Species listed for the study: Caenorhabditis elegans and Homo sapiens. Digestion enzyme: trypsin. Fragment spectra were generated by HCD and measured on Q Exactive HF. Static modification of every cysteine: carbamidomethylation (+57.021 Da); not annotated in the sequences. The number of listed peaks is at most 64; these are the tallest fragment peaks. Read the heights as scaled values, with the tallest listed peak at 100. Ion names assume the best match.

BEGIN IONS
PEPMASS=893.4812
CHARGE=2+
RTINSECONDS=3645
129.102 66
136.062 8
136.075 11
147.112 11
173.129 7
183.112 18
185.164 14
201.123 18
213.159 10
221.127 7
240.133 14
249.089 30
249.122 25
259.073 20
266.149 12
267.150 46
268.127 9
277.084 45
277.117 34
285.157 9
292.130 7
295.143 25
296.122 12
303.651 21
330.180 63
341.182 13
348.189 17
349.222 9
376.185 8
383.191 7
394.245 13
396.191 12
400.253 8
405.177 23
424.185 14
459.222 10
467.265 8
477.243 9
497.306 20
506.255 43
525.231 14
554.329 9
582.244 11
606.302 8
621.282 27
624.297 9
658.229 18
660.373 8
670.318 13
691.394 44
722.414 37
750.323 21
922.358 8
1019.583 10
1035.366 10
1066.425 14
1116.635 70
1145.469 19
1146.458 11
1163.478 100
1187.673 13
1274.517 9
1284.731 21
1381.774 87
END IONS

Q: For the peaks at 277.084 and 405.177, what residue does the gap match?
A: Delta = 128.093; match: lysine (K) (residue mass 128.095).

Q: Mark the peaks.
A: 147.112: y_1 +K, 400.253: y_4 +PGV, 497.306: y_5 +P, 554.329: y_6 +G, 722.414: y_8 +PA, 1019.583: y_11 +PSL, 1116.635: y_12 +P, 1187.673: y_13 +A, 1284.731: y_14 +P, 1381.774: y_15 +P, 691.394: y_15^2, 277.084: b_2 +M[Oxidation]E, 405.177: b_3 +K, 670.318: b_6 +PPA, 129.102: y_1-H2O, 259.073: b_2-H2O, 341.182: b_3-CH4SO, 249.089: a_2, 266.149: int PPA, 394.245: int KPPA, 477.243: int PAGPPG

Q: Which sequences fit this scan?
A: M[Oxidation]EKPPAPPSLPAGPPGVK
How sure: 99%
Also possible: none close

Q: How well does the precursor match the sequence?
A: Taking 893.4820 as the calculated m/z, the error equals -0.9 ppm.